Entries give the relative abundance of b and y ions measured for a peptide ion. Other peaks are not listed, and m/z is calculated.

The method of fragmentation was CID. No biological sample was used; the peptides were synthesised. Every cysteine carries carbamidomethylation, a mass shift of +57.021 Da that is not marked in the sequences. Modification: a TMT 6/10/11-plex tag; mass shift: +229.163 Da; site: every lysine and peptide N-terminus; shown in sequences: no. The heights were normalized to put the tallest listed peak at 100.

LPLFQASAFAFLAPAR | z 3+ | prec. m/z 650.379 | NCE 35
343.254	45	b1+
414.246	44	y4+
482.274	1	y9++
527.330	8	y5+
553.391	3	b3+
561.309	2	y11++
625.338	3	y12++
674.398	10	y6+
745.436	5	y7+
803.941	100	y15++
828.518	2	b5+
892.504	5	y8+
899.555	1	b6+
1057.624	2	b8+

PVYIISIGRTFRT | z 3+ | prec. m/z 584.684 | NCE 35
426.291	30	b2+
524.283	20	y4+
525.806	20	y9++
589.355	40	b3+
614.884	10	b9++
663.880	20	y11++
702.439	100	b4+
713.414	20	y12++
738.942	20	b11++
815.523	20	b5+
816.993	20	b12++
902.555	20	b6+

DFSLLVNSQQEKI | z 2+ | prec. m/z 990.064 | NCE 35
345.197	18	b1+
489.360	22	y2+
492.266	14	b2+
579.298	35	b3+
618.402	12	y3+
692.382	61	b4+
746.461	16	y4+
805.466	100	b5+
874.520	11	y5+
904.534	72	b6+
924.517	66	b12++
961.552	33	y6+
1018.577	25	b7+
1075.594	97	y7+
1105.609	10	b8+
1174.663	66	y8+
1233.668	9	b9+
1287.747	51	y9+
1361.726	9	b10+
1400.831	14	y10+
1487.863	15	y11+
1490.769	16	b11+
1634.932	13	y12+

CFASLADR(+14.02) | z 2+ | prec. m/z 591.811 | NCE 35
189.135	22	y1+
304.162	2	y2+
375.199	1	y3+
390.201	14	b1+
488.283	3	y4+
537.269	9	b2+
575.315	7	y5+
608.306	11	b3+
646.352	12	y6+
695.338	15	b4+
793.420	25	y7+
808.422	16	b5+
879.460	18	b6+
994.487	100	b7+

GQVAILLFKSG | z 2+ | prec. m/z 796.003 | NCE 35
287.192	8	b1+
415.250	32	b2+
514.319	31	b3+
520.329	22	y3+
585.356	58	b4+
652.911	1	y10++
667.398	43	y4+
698.440	58	b5+
714.971	100	b9++
758.487	25	b10++
780.482	40	y5+
811.524	39	b6+
893.566	56	y6+
924.608	38	b7+
1006.650	31	y7+
1071.676	16	b8+
1077.687	43	y8+
1176.755	19	y9+
1304.814	4	y10+

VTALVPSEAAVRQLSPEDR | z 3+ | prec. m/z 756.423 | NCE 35
290.146	24	y2+
302.140	1	y5++
329.239	11	b1+
358.682	2	y6++
430.286	7	b2+
501.323	13	b3+
516.241	9	y4+
550.296	2	y9++
585.815	5	y10++
603.273	6	y5+
614.407	27	b4+
621.333	45	y11++
712.427	10	b12++
713.476	55	b5+
716.357	7	y6+
776.456	4	b13++
777.897	17	y14++
810.529	3	b6+
827.431	14	y15++
832.998	18	b14++
844.416	8	y7+
876.514	24	b15++
883.973	11	y16++
919.492	16	y17++
970.016	70	y18++
989.562	88	b17++
1026.603	10	b8+
1047.076	100	b18++
1097.640	2	b9+
1168.677	3	b10+
1267.746	2	b11+
1766.940	2	y16+

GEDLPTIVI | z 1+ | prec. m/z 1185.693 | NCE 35
416.234	6	b2+
531.261	82	b3+
542.355	2	y5+
644.345	55	b4+
655.439	2	y6+
741.398	5	b5+
842.446	26	b6+
955.530	80	b7+
1054.598	100	b8+

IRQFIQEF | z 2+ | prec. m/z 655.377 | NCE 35
387.745	6	b4++
423.187	3	y3+
444.287	10	b5++
499.355	2	b2+
508.316	37	b6++
536.271	8	y4+
572.837	100	b7++
627.414	6	b3+
774.482	7	b4+
887.566	16	b5+
1015.625	13	b6+
1144.668	2	b7+